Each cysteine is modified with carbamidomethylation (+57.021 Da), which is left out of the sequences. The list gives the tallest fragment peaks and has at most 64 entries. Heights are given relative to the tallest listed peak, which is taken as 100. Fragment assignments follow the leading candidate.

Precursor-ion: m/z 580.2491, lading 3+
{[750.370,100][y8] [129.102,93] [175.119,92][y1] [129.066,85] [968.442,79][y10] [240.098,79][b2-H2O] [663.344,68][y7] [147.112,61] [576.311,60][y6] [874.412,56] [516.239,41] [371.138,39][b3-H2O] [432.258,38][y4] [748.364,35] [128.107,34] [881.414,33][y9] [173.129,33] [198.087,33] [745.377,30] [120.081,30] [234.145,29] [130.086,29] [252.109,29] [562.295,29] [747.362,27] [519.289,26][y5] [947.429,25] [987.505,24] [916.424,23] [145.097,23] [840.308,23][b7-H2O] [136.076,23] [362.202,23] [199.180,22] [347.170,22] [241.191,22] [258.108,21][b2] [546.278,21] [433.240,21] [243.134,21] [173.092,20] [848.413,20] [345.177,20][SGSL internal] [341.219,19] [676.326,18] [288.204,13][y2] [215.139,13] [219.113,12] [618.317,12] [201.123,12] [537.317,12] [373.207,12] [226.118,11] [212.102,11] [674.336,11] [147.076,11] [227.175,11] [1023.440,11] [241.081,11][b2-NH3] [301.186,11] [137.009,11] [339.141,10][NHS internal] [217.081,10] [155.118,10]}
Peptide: EQMMNHSMSSGSGSLR
How sure: 99%
Mods: none
Theoretical neutral mass: 1737.7233 Da
Precursor error: +1.3 ppm
Explained intensity: 37%
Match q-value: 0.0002
Protein: Disks large homolog 2 (Dlg2, Q91XM9)
Measured neutral mass: 1737.725 Da
Order taken from the database: E1-Q2, M3-H6, G13-S14

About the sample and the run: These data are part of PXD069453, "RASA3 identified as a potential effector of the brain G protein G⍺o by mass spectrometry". The sample analysed here came from Mus musculus. The sample: material: whole brain lysate immunoprecipitate; treatment: anti-Gαo IP, GTPγS; dose: 100 µM nucleotide; extract: gel plug in-gel tryptic digest. Protease: trypsin. The instrument used was Q Exactive Plus.